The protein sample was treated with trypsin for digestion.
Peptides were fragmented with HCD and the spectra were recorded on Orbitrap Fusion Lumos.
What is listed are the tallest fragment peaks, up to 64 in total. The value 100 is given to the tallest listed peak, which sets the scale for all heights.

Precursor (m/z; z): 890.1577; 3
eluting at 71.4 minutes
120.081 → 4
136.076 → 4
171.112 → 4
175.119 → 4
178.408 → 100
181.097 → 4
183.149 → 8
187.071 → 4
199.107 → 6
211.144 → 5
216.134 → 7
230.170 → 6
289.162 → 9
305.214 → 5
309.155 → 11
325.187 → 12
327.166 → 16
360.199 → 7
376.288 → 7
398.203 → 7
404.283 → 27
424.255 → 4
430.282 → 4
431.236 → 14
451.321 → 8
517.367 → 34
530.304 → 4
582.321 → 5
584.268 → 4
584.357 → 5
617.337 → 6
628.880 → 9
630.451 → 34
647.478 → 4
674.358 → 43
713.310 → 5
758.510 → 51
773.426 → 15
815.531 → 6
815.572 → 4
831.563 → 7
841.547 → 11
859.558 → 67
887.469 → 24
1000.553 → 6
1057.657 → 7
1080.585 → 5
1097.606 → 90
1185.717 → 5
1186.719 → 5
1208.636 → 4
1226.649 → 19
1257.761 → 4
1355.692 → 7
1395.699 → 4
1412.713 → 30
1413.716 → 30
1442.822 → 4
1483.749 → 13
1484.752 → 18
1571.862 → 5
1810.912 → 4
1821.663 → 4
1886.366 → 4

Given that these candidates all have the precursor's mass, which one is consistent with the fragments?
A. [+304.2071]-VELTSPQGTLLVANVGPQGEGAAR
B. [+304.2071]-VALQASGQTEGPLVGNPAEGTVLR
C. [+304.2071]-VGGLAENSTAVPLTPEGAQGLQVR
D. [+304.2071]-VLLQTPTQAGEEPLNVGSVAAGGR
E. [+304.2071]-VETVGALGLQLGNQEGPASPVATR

The answer is D.

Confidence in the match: near certain, 99%
Assigned peaks:
ion	m/z
y(1)	175.119
y(3)	289.162
y(4)	360.199
y(5)	431.236
y(6)	530.304
y(7)	617.337
y(8)	674.358
y(9)	773.426
y(10)	887.469
y(11)	1000.553
y(12)	1097.606
y(13)	1226.649
y(14)	1355.692
y(15)	1412.713
y(16)	1483.749
b(1)	404.283
b(2)	517.367
b(3)	630.451
b(4)	758.510
b(5)	859.558
b(7)	1057.657
b(8)	1185.717
b(11)	1442.822
b(12)	1571.862
y(12)-NH3	1080.585
y(13)-H2O	1208.636
b(5)-H2O	841.547
a(1)	376.288
a(5)	831.563
int VA	171.112
int TP-H2O	181.097
int PL-CO	183.149
int GE	187.071
int TP	199.107
int PL	211.144
int QTP-H2O	309.155
int PLN	325.187
int QTP	327.166
int PTQA	398.203
int PLNV	424.255
int PTQAGE	584.268
tag ion	305.214
b(8) 13C	1186.719
y(15) 13C	1413.716
y(16) 13C	1484.752